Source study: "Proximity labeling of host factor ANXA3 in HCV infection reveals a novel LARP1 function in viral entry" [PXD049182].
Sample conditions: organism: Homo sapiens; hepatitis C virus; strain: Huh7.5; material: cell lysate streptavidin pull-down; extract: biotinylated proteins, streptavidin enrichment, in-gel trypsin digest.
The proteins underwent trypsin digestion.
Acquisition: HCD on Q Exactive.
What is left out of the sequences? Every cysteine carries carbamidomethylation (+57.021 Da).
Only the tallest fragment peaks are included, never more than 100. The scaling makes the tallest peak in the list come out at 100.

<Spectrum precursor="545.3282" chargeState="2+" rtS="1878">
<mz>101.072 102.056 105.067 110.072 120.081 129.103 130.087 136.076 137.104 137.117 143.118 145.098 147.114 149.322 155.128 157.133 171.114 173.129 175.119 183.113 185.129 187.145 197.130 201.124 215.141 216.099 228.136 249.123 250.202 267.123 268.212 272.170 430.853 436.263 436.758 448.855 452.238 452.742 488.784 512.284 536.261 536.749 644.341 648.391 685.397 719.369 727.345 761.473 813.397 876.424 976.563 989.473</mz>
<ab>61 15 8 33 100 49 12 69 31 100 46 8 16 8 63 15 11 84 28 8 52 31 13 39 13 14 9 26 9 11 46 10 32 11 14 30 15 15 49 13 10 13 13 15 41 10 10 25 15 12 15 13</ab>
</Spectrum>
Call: ISQLK(+8)DELK(+8)
Conf.: firm
Monoisotopic mass: 1088.6412 Da
Protein match: RNA-binding protein 27 (RBM27, Q9P2N5)
Residues: 873-881
Precursor neutral mass: 1088.642 Da
Explained peaks:
101.072  immonium Q
102.056  immonium E
137.117  y1-H2O
155.128  y1
173.129  a2
183.113  b2-H2O
201.124  b2
250.202  y2-H2O
268.212  y2
436.263  y7-H2O^2
436.758  y7-NH3^2
488.784  y8^2
512.284  y4
648.391  y5
761.473  y6
976.563  y8